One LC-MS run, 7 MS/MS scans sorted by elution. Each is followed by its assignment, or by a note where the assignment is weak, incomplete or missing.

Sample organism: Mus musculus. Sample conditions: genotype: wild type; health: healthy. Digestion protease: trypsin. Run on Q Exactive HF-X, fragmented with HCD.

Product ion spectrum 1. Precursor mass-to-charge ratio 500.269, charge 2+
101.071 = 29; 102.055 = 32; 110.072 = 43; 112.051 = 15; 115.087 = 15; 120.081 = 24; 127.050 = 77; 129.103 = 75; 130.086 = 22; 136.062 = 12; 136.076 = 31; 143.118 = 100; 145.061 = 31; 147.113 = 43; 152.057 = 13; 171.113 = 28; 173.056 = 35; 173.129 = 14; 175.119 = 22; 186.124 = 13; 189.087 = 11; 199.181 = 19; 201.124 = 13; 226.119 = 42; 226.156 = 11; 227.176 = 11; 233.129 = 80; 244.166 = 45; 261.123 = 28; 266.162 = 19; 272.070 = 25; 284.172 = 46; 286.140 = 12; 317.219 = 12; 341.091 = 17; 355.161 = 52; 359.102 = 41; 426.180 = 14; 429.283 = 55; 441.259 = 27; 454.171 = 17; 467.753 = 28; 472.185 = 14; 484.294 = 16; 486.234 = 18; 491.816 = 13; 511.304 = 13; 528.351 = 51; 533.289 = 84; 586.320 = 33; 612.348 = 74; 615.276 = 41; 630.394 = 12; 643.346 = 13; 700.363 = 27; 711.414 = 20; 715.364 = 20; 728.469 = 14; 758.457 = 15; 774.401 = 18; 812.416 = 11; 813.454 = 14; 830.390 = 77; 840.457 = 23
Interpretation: C[Carbamidomethyl]Q[Ammonia-loss]SLVGKPK
Reliability: probable
Modifications: carbamidomethylation on C1 and ammonia loss on Q2
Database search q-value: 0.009
Protein: Caspase-6 (Casp6, O08738)
Labelled peaks: 147.113 y1+, 244.166 y2+, 429.283 y4+, 528.351 y5+, 728.469 y7+, 272.070 b2+, 359.102 b3+, 472.185 b4+, 129.103 y1-H2O+, 130.086 y1-NH3+, 226.156 y2-H2O+, 341.091 b3-H2O+, 454.171 b4-H2O+

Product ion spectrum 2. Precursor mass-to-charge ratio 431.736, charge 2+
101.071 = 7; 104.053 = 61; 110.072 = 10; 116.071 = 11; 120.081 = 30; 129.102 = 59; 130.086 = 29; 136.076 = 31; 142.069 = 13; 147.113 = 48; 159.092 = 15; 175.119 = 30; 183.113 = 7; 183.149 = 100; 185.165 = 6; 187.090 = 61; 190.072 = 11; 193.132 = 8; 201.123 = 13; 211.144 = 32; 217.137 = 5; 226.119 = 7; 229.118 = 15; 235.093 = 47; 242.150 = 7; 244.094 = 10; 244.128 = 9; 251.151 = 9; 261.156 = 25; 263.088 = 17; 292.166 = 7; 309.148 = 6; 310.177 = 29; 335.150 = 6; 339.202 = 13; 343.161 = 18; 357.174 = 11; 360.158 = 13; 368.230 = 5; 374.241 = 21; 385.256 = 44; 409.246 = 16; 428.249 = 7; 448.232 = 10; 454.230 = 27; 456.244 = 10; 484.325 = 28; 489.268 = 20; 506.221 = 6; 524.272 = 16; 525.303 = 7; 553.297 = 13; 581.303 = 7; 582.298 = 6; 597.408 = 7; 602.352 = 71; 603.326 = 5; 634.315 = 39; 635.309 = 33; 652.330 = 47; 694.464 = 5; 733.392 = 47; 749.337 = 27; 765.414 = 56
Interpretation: KEVN[Ammonia-loss]VYK
Reliability: unlikely
Labelled peaks: 147.113 y1+, 310.177 y2+, 409.246 y3+, 454.230 b4+, 553.297 b5+, 129.102 y1-H2O+, 130.086 y1-NH3+, 292.166 y2-H2O+, 339.202 b3-H2O+, 525.303 a5+, 136.076 Imm-Y

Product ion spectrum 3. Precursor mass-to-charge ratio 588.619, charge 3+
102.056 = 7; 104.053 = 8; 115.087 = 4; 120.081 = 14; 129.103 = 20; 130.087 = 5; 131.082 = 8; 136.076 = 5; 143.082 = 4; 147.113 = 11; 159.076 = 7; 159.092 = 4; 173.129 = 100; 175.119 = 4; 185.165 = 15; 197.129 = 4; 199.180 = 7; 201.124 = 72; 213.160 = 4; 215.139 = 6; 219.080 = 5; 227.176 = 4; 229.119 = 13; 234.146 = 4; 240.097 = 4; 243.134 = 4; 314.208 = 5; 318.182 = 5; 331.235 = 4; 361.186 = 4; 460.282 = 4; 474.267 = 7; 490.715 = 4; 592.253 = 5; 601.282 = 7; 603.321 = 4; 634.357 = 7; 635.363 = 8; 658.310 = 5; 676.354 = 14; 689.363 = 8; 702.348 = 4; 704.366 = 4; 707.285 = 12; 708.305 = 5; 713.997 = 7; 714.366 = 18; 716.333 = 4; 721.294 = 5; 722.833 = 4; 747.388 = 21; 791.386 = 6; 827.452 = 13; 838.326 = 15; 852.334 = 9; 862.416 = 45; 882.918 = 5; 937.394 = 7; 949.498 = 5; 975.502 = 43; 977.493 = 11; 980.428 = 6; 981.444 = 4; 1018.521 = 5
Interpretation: KLEDDILVMDDQN[Deamidated]SK
Reliability: likely
Other candidates: KLEDDILVMDDQ[Deamidated]NSK (unlikely)
Positional isomers that this scan does not fully resolve.
Protein: Myosin-11 (Myh11, O08638)
Labelled peaks, assuming the first: 147.113 y1+, 234.146 y2+, 592.253 y5+, 707.285 y6+, 838.326 y7+, 937.394 y8+, 601.282 b5+, 714.366 b6+, 827.452 b7+, 129.103 y1-H2O+, 130.087 y1-NH3+, 102.056 Imm-E, 104.053 Imm-M

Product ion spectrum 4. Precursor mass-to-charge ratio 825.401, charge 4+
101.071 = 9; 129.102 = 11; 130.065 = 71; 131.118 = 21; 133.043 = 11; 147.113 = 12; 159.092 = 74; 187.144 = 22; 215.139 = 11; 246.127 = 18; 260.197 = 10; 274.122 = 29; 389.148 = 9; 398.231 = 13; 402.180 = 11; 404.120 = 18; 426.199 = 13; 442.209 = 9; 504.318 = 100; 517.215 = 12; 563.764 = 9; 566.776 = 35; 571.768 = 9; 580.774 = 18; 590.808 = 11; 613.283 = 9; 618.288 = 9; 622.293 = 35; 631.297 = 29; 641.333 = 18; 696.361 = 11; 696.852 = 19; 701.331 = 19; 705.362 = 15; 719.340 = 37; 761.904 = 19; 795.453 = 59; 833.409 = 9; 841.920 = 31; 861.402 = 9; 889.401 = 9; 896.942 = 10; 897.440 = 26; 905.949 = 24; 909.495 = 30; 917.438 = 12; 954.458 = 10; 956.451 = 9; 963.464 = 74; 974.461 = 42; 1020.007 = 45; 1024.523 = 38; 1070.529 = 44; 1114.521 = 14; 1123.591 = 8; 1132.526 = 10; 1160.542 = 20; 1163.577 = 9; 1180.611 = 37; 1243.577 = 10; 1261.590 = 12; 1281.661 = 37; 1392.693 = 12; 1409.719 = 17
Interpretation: unknown

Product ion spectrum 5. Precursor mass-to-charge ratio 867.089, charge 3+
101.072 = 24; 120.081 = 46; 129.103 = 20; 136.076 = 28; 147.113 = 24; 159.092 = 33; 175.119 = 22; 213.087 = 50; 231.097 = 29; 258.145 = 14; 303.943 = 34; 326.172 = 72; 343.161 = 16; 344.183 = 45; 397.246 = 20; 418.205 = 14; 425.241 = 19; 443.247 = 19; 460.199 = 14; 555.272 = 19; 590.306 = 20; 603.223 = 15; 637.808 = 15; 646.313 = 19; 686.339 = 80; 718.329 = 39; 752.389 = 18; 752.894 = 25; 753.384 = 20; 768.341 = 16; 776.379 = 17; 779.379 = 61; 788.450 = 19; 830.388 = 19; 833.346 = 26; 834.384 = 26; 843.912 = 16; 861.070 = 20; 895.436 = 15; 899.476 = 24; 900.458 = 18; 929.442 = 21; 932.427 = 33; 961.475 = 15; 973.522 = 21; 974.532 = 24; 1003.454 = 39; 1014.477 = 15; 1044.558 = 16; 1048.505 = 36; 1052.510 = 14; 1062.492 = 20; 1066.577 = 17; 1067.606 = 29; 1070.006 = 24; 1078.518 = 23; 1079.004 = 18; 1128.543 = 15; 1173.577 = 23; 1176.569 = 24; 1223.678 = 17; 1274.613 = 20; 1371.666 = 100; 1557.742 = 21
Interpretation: ETLVQ[Deamidated]DNIQWPTGLAVDYHNER
Reliability: probable
Modifications: deamidation on Q5
Protein: Prolow-density lipoprotein receptor-related protein 1 (Lrp1, Q91ZX7)
Labelled peaks: 175.119 y1+, 418.205 y3+, 555.272 y4+, 718.329 y5+, 833.346 y6+, 932.427 y7+, 1003.454 y8+, 1173.577 y10+, 1274.613 y11+, 637.808 y11++, 1371.666 y12+, 686.339 y12++, 1557.742 y13+, 779.379 y13++, 1014.477 y17++, 1079.004 y18++, 1128.543 y19++, 231.097 b2+, 344.183 b3+, 443.247 b4+, 834.384 y14-H2O++, 1070.006 y18-H2O++, 1176.569 y20-NH3++, 213.087 b2-H2O+, 326.172 b3-H2O+, 425.241 b4-H2O+, 861.070 prec-H2O+++, 343.161 int(DNI), 101.072 Imm-Q, 136.076 Imm-Y, 159.092 Imm-W

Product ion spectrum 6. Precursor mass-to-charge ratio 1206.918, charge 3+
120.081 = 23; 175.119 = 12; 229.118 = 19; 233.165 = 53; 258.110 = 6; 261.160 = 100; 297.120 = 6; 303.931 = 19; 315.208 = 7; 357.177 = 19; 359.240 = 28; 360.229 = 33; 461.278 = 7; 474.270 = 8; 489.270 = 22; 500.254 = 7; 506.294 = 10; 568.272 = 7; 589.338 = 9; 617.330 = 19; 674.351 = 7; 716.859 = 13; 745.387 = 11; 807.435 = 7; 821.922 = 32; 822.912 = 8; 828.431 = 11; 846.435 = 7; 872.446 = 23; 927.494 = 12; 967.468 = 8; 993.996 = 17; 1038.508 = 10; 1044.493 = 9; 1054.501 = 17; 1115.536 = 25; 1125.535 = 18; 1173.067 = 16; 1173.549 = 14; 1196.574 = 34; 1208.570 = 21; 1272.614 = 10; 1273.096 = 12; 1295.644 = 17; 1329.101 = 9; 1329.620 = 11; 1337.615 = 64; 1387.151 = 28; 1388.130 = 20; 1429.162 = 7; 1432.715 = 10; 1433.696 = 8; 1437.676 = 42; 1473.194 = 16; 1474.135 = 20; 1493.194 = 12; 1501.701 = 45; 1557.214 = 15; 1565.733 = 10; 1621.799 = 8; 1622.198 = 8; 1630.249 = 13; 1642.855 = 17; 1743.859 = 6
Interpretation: none found

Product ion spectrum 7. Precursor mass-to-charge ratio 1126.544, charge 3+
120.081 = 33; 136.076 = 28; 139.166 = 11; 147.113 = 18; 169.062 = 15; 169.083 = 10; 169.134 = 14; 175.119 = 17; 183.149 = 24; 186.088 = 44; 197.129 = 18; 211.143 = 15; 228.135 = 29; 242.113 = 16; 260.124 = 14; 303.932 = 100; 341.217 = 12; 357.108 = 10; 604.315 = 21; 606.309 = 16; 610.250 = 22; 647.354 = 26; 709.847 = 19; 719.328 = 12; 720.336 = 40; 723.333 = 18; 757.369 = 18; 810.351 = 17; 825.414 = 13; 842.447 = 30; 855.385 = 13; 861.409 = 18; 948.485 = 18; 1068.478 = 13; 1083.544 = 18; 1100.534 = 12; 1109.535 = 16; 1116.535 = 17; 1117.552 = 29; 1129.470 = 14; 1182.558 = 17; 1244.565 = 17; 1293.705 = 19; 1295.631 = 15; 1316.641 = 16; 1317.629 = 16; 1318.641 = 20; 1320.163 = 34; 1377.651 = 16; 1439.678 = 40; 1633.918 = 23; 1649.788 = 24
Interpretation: SATISYYQLMHMQTAPLPVNFQMLC[Carbamidomethyl]ESSK selected as M+2
Reliability: probable
Modifications: carbamidomethylation on C25
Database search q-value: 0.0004
Protein: Rho GTPase-activating protein 45 (Arhgap45, Q3TBD2)
Labelled peaks: 147.113 y1+, 610.250 y5+, 723.333 y6+, 1439.678 y12+, 720.336 y12++, 1649.788 y14+, 825.414 y14++, 1109.535 y19++, 260.124 b3+, 1295.631 b11+, 1100.534 y19-H2O++, 242.113 b3-H2O+, 855.385 b15-NH3++, 1318.641 b23-NH3++, 120.081 Imm-F, 136.076 Imm-Y